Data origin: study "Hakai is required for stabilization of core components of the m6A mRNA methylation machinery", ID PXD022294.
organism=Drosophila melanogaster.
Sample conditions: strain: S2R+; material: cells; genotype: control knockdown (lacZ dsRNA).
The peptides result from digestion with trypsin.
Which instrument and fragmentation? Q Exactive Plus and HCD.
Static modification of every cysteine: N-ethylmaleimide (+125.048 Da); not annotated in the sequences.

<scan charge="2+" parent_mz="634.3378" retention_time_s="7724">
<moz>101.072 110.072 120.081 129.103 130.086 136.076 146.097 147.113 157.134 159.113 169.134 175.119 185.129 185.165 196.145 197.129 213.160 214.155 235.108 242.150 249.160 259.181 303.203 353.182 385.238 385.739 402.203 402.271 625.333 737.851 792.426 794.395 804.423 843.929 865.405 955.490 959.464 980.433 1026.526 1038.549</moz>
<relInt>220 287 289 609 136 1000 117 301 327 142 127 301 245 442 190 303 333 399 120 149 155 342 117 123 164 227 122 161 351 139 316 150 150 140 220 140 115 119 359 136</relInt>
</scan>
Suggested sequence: QIAYFQDVGVK - confident
Formula: C59H90N14O17
Precursor error: +0.2 ppm
Species: Drosophila melanogaster
Observed mass: 1266.661 Da
Order taken from the database: Q1-I2, F5-D7, G9-V10
Ions assigned: y1 147.113, y3 303.203, y4 402.271, y7 792.426, y8 955.490, y9 1026.526, b2 242.150, y1-H2O 129.103, y1-NH3 130.086, a1 101.072, a2 214.155, p-H2O^2 625.333, int IA-CO 157.134, int IA 185.129, int AY 235.108, F immonium 120.081, Y immonium 136.076